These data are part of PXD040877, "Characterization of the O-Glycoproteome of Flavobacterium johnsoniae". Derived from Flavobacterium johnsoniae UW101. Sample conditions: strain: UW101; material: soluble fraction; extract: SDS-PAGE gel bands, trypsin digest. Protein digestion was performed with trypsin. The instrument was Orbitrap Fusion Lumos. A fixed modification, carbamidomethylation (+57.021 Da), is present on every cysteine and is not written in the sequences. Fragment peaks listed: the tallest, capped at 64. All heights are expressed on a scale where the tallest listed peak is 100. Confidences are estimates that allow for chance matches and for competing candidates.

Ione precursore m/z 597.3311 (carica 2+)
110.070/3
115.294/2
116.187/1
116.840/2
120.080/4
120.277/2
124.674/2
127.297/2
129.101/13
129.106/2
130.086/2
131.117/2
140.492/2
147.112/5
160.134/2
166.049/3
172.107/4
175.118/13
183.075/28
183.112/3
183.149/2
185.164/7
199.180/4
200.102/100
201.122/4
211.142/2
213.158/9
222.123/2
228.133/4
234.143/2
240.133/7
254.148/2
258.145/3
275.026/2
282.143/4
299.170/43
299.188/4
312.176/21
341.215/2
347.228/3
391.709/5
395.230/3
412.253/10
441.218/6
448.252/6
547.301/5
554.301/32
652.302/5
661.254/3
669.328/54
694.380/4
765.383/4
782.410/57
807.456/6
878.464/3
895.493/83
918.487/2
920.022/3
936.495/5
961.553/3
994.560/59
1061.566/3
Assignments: 175.118 = y1, 312.176 = y2, 441.218 = y3, 554.301 = y4, 669.328 = y5, 782.410 = y6, 391.709 = y6++, 895.493 = y7, 448.252 = y7++, 994.560 = y8, 200.102 = b2, 299.170 = b3, 412.253 = b4, 652.302 = y5-NH3, 765.383 = y6-NH3, 878.464 = y7-NH3, 183.075 = b2-NH3, 282.143 = b3-NH3, 395.230 = b4-NH3, 172.107 = a2, 185.164 = int. VL-CO, 213.158 = int. VL, 228.133 = int. QV, 341.215 = int. QVL, 110.070 = immonium H
Possible sequences:
1. AQVLIDIEHR (very high)
Modifications: none; Monoisotopic mass: 1192.6564 Da; Precursor error: -7.3 ppm; Explained intensity: 83%; Bond coverage: 8 of 9; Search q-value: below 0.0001; From protein: DUF4268 domain-containing protein (Fjoh_2392, A5FH96); Protein's organism: Flavobacterium johnsoniae; Observed mass: 1192.648 Da; Residues the ladder does not order: A1-Q2
Further peaks fit a co-eluting peptide: EKELFAELSK/2 at m/z 597.32, with 147.112 = y1, 234.143 = y2, 258.145 = b2, 347.228 = y3, 547.301 = y5, 807.456 = y7, 936.495 = y8